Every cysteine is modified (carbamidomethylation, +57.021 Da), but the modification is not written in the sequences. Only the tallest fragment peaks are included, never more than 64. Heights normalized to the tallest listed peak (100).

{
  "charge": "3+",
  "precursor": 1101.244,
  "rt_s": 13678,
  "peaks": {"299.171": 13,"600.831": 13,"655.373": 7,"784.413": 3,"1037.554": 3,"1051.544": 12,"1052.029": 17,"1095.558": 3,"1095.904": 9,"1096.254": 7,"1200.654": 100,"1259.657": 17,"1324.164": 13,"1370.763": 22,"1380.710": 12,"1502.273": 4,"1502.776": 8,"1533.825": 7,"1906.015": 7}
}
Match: NALDKLEGFASLHGPAFYGLPANTDTITLVR
ID confidence: strong
Share of listed intensity explained: 87%
Bond coverage: 9 of 30
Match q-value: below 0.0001
Species: Pseudomonas putida
Observed mass: 3300.710 Da
Order not fixed by the main ion series: N1-L3, D4-K5, G8-L12, G14-F17, G19-L20, P21-R31
Annotation: [(1200.654, "y11"), (600.831, "y11²⁺"), (1370.763, "y13"), (1533.825, "y14"), (1906.015, "y18"), (1324.164, "y25²⁺"), (1380.710, "y26²⁺"), (1502.273, "y28²⁺"), (299.171, "b3"), (655.373, "b6"), (784.413, "b7"), (1259.657, "b12"), (1051.544, "b20²⁺"), (1095.558, "parent-NH3³⁺"), (1502.776, "y28²⁺ 13C")]

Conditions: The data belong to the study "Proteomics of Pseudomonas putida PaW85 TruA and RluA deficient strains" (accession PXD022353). The sample is from Pseudomonas putida KT2440. Sample conditions: strain: PaW85 (KT2440 isogenic); material: whole cells; genotype: truA deletion; medium: M9 glucose + casamino acids; time: mid-log phase. Proteolysis was carried out with trypsin. MS used: LTQ Orbitrap XL.